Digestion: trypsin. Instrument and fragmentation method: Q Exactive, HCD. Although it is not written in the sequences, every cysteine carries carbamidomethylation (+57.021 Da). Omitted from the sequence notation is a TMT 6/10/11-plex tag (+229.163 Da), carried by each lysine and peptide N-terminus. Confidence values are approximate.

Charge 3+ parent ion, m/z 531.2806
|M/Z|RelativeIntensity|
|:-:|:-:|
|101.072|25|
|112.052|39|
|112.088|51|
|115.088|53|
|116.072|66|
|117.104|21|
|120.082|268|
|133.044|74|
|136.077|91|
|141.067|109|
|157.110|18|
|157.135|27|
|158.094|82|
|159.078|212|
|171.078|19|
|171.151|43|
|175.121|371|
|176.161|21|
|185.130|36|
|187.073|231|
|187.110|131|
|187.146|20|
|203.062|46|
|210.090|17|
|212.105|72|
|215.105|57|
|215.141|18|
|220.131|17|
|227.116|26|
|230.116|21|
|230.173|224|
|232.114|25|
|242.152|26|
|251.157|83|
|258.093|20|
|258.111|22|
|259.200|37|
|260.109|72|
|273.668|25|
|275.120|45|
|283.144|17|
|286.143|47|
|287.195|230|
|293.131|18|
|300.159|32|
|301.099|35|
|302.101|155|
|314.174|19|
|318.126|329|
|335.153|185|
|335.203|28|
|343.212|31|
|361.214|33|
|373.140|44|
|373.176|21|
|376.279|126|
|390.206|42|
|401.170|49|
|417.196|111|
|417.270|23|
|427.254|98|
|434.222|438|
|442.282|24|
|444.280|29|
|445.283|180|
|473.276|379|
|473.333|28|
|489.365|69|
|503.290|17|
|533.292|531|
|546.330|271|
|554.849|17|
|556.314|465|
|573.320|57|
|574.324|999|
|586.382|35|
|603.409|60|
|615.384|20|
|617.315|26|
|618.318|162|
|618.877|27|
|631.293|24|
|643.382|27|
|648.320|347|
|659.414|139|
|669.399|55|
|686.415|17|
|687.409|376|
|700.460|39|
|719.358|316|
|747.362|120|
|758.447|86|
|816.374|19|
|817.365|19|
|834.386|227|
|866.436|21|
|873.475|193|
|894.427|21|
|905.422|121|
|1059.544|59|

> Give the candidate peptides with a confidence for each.
GWTLADADVVCR
Confidence: 0.99

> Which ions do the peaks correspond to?
112.09 is imm R-NH3 | 133.04 is imm C(cam) | 157.11 is y1-H2O | 157.14 is int. LA-CO | 158.09 is y1-NH3 | 159.08 is int. AD-CO | 175.12 is y1 | 185.13 is int. LA | 187.07 is int. AD | 187.11 is int. DV-CO | 187.15 is int. TL-CO | 215.11 is int. DV | 215.14 is int. TL | 230.17 is tag ion | 232.11 is int. VC-CO | 258.11 is int. ADA | 259.20 is a1 | 260.11 is int. VC | 286.14 is int. ADV | 287.20 is b1 | 300.16 is int. LAD | 302.10 is int. DAD | 314.17 is int. DVV | 318.13 is y2-NH3 | 335.15 is y2 | 373.14 is int. ADAD | 401.17 is int. DADV | 417.20 is y3-NH3 | 434.22 is y3 | 445.28 is a2 | 473.28 is b2 | 533.29 is y4 | 546.33 is a3 | 556.31 is b3-H2O | 574.32 is b3 | 631.29 is y5-NH3 | 648.32 is y5 | 659.41 is a4 | 669.40 is b4-H2O | 687.41 is b4 | 719.36 is y6 | 758.45 is b5 | 816.37 is y7-H2O | 817.37 is y7-NH3 | 834.39 is y7 | 873.48 is b6 | 905.42 is y8 | 1059.54 is b8

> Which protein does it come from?
Scavenger receptor cysteine-rich type 1 protein M130 (Cd163, Q2VLH6, Mus musculus), residues 400 to 411.